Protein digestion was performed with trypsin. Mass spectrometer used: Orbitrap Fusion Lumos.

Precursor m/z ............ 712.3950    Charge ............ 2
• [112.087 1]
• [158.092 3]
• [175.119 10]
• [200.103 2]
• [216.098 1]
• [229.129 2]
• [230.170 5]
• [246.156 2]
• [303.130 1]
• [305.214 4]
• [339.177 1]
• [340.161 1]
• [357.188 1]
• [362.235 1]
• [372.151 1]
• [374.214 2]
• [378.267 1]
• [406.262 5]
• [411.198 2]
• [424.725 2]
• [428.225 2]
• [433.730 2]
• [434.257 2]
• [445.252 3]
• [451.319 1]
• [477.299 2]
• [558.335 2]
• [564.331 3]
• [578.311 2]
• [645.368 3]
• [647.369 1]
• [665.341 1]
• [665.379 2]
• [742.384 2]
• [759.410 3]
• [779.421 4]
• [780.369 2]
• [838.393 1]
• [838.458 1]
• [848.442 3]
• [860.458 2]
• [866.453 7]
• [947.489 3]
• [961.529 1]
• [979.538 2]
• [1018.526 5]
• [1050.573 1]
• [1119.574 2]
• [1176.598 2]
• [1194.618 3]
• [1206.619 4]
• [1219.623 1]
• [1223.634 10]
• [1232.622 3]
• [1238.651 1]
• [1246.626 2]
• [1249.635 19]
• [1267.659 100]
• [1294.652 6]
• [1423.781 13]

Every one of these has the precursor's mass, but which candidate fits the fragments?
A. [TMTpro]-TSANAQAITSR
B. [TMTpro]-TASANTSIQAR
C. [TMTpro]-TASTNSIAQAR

C, peptide [TMTpro]-TASTNSIAQAR. Tally of matched b and y ions: 5 for A, 10 for B and 18 for C.

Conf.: 0.99
Annotated peaks:
175.119: y1
246.156: y2
374.214: y3
445.252: y4
558.335: y5
645.368: y6
759.410: y7
860.458: y8
947.489: y9
1018.526: y10
406.262: b1
477.299: b2
564.331: b3
665.379: b4
779.421: b5
866.453: b6
979.538: b7
1050.573: b8
158.092: y1-17
229.129: y2-17
357.188: y3-17
428.225: y4-17
742.384: y7-17
647.369: b4-18
848.442: b6-18
961.529: b7-18
378.267: a1
838.458: a6
1423.781: prec
303.130: internal STN
112.087: imm. R-17
305.214: whole tag